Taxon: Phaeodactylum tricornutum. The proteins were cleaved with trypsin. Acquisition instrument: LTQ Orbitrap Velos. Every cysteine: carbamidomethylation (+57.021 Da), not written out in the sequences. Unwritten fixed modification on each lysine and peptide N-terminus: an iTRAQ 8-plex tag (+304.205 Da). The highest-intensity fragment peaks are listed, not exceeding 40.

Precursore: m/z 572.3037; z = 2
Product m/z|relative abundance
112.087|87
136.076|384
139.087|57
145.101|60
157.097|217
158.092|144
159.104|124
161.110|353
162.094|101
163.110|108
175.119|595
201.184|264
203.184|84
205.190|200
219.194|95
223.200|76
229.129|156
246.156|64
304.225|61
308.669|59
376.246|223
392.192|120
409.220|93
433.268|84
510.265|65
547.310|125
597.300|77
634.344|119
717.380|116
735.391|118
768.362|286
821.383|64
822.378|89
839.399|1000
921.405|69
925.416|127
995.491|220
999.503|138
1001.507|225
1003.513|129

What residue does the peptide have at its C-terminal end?
Arginine [R].

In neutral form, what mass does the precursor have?
Evaluating 2 × (m/z − 1.00728) gives 1142.593 Da.

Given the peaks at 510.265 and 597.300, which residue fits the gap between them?
The separation is 87.035, consistent with serine (S) at residue mass 87.032.

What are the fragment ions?
175.119	y1
246.156	y2
409.220	y3
510.265	y4
597.300	y5
768.362	y7
376.246	b1
433.268	b2
547.310	b3
634.344	b4
735.391	b5
158.092	y1-NH3
229.129	y2-NH3
392.192	y3-NH3
717.380	b5-H2O
112.087	Imm-R-NH3
136.076	Imm-Y

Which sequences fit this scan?
AGNSTYAR
P(correct): 0.99
Close rivals: n/a